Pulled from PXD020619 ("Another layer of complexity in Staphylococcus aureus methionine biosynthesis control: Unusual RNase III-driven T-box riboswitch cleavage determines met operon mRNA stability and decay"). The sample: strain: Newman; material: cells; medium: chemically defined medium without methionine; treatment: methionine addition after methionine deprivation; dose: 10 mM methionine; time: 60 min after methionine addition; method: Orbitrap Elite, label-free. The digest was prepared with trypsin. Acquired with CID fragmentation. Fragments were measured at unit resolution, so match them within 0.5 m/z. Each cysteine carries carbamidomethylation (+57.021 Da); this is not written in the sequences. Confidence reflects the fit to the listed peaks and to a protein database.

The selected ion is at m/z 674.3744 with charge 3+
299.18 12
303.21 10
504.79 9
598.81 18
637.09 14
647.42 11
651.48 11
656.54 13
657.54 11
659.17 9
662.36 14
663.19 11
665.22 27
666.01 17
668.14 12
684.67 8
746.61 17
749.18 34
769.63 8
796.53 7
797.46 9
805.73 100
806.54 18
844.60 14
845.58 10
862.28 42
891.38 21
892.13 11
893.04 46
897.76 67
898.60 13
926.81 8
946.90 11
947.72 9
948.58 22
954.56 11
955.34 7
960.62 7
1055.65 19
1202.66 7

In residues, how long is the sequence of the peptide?
Peptide length = 17 residues.

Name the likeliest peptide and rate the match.
LNAILEDEDKTQHILLR
Reliability: very high, 99%

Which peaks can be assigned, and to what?
299.18 (b(3)); 504.79 (y(8) 2+); 598.81 (y(15) 3+); 637.09 (y(16) 3+); 651.48 (y(5)); 684.67 (y(11) 2+); 749.18 (y(12) 2+); 769.63 (b(7)); 796.53 (y(13)-H2O 2+); 805.73 (y(13) 2+); 862.28 (y(14) 2+); 897.76 (y(15) 2+); 954.56 (y(16) 2+)

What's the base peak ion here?
The ion observed at m/z 805.73 is y(13) 2+. It represents the last 13 residues (LEDEDKTQHILLR), charge 2+.

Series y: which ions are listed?
y5, y8, y11, y12, y13, y14, y15 and y16.